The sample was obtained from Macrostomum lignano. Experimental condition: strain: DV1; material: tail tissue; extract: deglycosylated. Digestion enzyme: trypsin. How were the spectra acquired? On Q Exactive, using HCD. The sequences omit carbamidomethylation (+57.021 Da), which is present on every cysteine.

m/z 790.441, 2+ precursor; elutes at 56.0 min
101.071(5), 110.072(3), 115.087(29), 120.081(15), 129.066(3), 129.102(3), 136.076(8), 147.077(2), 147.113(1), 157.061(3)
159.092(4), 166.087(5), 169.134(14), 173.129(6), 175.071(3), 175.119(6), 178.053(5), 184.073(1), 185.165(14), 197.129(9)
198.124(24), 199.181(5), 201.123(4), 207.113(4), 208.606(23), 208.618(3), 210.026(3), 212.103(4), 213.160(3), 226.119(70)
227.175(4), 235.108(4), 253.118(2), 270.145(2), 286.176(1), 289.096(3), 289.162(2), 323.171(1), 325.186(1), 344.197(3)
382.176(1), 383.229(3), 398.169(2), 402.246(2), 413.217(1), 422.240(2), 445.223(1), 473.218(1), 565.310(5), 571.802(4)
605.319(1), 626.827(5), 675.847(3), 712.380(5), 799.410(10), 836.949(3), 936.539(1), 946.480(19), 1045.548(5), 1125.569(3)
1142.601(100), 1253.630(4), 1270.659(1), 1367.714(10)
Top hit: LVPQPVFSFYLNR
How sure: 90%
Also possible: none
PTMs: none
Theoretical neutral mass: 1578.8558 Da
Backbone bonds with an ion: 11 of 12
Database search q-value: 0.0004
Residues whose order the peaks leave open: L1-V2
Ion assignments: 101.071 (immonium Q); 120.081 (immonium F); 136.076 (immonium Y); 169.134 (internal VP-CO); 175.119 (y1+); 185.165 (a2+); 197.129 (internal VP); 198.124 (internal PQ-CO); 207.113 (internal FS-CO); 213.160 (b2+); 226.119 (internal PQ); 235.108 (internal FS); 289.162 (y2+); 323.171 (internal PQP); 325.186 (internal VPQ); 344.197 (internal PVF); 382.176 (internal FSF); 398.169 (internal SFY); 402.246 (y3+); 422.240 (internal VPQP); 565.310 (y4+); 571.802 (y9++); 626.827 (y10-H2O++); 675.847 (y11-NH3++); 712.380 (y5+); 799.410 (y6+); 946.480 (y7+); 1045.548 (y8+); 1125.569 (y9-NH3+); 1142.601 (y9+); 1253.630 (y10-NH3+); 1270.659 (y10+); 1367.714 (y11+)